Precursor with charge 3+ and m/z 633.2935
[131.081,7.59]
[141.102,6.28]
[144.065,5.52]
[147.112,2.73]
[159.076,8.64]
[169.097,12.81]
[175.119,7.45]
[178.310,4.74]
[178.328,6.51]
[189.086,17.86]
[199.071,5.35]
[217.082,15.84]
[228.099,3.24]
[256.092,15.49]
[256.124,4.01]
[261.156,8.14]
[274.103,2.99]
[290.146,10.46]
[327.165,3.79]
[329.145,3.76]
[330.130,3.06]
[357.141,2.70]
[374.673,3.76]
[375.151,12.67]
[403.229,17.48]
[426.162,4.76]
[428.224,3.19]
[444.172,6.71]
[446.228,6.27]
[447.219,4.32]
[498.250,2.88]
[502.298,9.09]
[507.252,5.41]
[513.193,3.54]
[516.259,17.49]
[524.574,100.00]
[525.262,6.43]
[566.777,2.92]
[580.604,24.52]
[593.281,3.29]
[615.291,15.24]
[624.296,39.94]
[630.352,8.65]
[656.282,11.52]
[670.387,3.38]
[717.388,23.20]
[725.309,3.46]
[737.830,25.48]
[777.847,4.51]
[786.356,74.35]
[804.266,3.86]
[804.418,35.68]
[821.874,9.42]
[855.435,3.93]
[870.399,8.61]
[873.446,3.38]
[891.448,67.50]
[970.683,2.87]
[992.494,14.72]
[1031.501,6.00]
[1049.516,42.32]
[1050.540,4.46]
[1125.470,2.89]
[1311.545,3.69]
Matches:
- SAPAPPGSTNGHVYDADNK (90%)
Calculated monoisotopic mass: 1896.8602 Da | Cleavages seen: 8 of 18 | Observed mass: 1896.859 Da | Residues whose order the peaks leave open: S1-A2, P6-V13, Y14-D15, A16-D17
Peak assignments:
y2^2	131.081
y1	147.112
b2	159.076
y2	261.156
b4	327.165
y4	447.219
int PAPPGS	507.252
y17^3	580.604
y6	725.309
y14^2	737.830
y15-17^2	777.847
y15^2	786.356
y16^2	821.874
y17^2	870.399

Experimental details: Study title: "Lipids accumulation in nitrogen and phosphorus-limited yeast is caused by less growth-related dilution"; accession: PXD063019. Organisms in this study: Yarrowia lipolytica and Rhodotorula toruloides. Recorded for this sample: strain: IFO0880; material: cells; method: label-free data-dependent acquisition, Orbitrap Fusion Lumos. Peptides were produced with trypsin as the protease. The peptide ions were fragmented by HCD.